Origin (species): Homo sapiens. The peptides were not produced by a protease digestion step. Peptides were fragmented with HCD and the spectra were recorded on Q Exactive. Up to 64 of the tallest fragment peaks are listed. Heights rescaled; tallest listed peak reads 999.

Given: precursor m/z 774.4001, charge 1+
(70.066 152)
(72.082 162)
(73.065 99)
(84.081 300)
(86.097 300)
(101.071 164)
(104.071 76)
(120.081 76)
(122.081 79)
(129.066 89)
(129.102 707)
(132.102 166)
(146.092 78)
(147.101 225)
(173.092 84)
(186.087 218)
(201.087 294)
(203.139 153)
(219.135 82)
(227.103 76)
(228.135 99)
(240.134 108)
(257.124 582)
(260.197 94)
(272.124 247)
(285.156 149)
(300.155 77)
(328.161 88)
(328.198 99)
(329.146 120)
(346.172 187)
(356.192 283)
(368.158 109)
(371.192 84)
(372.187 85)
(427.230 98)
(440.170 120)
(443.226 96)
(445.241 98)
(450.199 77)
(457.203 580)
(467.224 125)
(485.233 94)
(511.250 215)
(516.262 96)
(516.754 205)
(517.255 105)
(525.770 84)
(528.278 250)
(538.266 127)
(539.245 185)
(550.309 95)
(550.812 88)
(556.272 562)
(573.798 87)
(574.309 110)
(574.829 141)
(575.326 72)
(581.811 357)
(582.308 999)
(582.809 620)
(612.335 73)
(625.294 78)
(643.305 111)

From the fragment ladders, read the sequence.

The precursor, m/z 774.4001 with charge state 1+, has neutral mass 773.393 Da.

From a start of one proton (1.007), the b ions read from the N-terminal end:
b2 201.087: +200.080 = a gap that could be A + E, or C + P
b3 272.124: +71.037 = A
b4 329.146: +57.022 = G
b5 457.203: +128.057 = Q
b6 556.272: +99.069 = V
b7 643.305: +87.033 = S
Going from the last b ion to the whole peptide (MH+ minus water): 113.08 = L/I

Sequence with mass gaps: [200.080 Da]AGQVSL. Read L as L or I.

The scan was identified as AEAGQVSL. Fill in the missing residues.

200.080 Da is AE, whose residues add up to 200.080.
Peptide mass: 773.392 Da (calculated).

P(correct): 99%
Peaks accounted for:
72.082 imm(V)
86.097 imm(L/I)
101.071 imm(Q)
132.102 y1
173.092 a2
201.087 b2
219.135 y2
257.124 internal AGQ
272.124 b3
285.156 internal GQV
329.146 b4
356.192 internal AGQV
372.187 internal GQVS
457.203 b5
528.278 a6
538.266 b6-H2O
539.245 b6-NH3
556.272 b6
625.294 b7-H2O
643.305 b7